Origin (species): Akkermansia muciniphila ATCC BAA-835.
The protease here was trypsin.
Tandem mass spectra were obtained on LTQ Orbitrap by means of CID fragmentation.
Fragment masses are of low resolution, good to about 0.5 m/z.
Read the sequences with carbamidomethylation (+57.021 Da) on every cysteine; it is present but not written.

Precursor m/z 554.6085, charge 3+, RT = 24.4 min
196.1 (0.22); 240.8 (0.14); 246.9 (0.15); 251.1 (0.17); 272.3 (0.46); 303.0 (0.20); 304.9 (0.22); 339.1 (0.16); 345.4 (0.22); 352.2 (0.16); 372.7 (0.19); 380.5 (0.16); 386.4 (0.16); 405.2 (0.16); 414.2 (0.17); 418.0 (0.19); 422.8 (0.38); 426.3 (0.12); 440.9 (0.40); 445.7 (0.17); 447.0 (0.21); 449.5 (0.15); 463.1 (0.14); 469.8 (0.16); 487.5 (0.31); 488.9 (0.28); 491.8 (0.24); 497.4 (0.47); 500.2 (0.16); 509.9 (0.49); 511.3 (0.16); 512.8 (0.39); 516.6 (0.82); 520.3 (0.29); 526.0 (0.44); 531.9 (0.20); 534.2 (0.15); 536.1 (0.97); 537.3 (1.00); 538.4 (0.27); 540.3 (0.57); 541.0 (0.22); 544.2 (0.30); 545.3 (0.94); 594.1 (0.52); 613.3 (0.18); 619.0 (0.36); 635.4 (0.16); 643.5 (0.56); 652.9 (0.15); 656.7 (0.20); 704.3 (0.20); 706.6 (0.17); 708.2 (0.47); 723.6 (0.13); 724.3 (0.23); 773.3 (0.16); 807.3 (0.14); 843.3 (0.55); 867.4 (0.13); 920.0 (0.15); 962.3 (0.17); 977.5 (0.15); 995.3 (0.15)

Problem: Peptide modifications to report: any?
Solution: Negative.

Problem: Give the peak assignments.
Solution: b7^2 at 445.7; y12^3 at 516.6; y8^2 at 537.3; y9^2 at 594.1; y10^2 at 643.5; y11^2 at 723.6

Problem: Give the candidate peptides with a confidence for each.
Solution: DTCVLHYIQNDKR
ID confidence: 99%

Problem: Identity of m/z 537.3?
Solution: For m/z 537.3, the assignment is y8^2: the last 8 residues (HYIQNDKR), charge 2+.

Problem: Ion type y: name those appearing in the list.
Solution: y8, y9, y10, y11 and y12.

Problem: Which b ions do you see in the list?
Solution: b7.